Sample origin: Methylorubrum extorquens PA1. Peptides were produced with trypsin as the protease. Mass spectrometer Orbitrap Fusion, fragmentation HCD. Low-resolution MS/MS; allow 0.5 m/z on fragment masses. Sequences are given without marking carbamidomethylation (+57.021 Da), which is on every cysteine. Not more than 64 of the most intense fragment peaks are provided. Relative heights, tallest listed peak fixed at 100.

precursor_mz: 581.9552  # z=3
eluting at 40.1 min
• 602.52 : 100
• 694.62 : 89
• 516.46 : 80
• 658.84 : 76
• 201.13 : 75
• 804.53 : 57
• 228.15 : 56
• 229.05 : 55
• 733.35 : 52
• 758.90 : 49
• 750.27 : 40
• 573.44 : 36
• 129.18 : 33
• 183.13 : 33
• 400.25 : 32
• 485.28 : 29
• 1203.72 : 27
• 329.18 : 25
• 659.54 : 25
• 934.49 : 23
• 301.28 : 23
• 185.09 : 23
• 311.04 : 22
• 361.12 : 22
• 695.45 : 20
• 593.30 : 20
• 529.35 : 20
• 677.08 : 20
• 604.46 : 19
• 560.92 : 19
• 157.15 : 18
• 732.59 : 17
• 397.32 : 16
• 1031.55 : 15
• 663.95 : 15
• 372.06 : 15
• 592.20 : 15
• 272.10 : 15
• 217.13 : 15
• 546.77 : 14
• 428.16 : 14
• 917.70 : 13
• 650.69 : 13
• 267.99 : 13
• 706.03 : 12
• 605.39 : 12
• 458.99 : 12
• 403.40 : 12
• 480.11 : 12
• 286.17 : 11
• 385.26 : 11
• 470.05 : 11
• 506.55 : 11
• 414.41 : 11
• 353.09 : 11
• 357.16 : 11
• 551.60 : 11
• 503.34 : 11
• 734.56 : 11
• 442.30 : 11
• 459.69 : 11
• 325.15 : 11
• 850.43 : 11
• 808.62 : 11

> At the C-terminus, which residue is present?
Residue: lysine (K).

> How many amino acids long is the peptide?
Peptide length = 18 residues.

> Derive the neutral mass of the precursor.
It is 1742.844 Da, since (m/z − 1.00728) × 3 gives that value.

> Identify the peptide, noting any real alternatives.
GAVEALGDGGLAEDDRAK (0.99)

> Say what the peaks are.
129.18 [b2+], 228.15 [b3+], 357.16 [b4+], 414.41 [b10++], 428.16 [b5+], 506.55 [b12++ or y15+++], 516.46 [y10++], 602.52 [y12++], 604.46 [y5+], 658.84 [y13++], 677.08 [b15-H2O++], 694.62 [y14++], 733.35 [y6+], 758.90 [y15++], 804.53 [y7+], 808.62 [y16++], 917.70 [y8+], 1031.55 [y10+], 1203.72 [y12+]

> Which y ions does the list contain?
y5, y6, y7, y8, y10, y12, y13, y14, y15 and y16.

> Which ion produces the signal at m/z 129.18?
Ion b2+ is the peak at m/z 129.18: the first 2 residues (GA), charge 1+.

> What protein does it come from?
AsmA-like C-terminal domain-containing protein (KEC54_18655, A0AAX3WAH9), residues 233 to 250 (shared; other genes: 2).

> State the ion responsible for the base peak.
At m/z 602.52: y12++, corresponding to the last 12 residues (GDGGLAEDDRAK), charge 2+.